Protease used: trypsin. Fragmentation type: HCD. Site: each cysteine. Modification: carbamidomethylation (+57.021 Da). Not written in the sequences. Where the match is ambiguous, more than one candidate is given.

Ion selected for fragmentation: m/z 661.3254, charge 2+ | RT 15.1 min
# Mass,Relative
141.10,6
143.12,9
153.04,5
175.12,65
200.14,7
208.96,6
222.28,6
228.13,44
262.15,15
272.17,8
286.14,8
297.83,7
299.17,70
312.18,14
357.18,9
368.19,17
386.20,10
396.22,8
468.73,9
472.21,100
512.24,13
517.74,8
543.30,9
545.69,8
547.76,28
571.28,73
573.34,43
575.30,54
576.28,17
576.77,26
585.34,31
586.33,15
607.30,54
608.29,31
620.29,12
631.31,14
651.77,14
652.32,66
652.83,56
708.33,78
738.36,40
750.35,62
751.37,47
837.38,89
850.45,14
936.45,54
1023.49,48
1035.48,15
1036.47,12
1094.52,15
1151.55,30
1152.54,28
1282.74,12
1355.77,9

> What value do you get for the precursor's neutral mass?
Result 1320.636 Da; calc: (m/z − 1.00728) × 2.

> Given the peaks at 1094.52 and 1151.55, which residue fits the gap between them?
The separation is 57.03, consistent with glycine (G) at residue mass 57.02.

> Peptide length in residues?
Residue count: 11.

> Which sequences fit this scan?
  [+42.0106]-KGASVEHVCHR - 0.99

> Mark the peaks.
143.12 [a1], 175.12 [y1], 200.14 [a2], 228.13 [b2], 299.17 [b3], 312.18 [y2], 368.19 [b4-H2O], 386.20 [b4], 468.73 [y7^2+], 472.21 [y3], 512.24 [y8^2+], 547.76 [y9^2+], 571.28 [y4], 576.28 [y10^2+], 652.32 [precursor-H2O^2+], 708.33 [y5], 751.37 [b7], 837.38 [y6], 850.45 [b8], 936.45 [y7], 1023.49 [y8], 1094.52 [y9], 1151.55 [y10]

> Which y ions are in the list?
y1, y2, y3, y4, y5, y6, y7, y8, y9 and y10.

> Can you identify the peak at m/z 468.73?
m/z 468.73 is identified as y7^2+, representing the last 7 residues (VEHVCHR), charge 2+.

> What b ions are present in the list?
b2, b3, b4, b7 and b8.

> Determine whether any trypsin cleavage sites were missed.
1; cleavage was missed after K1.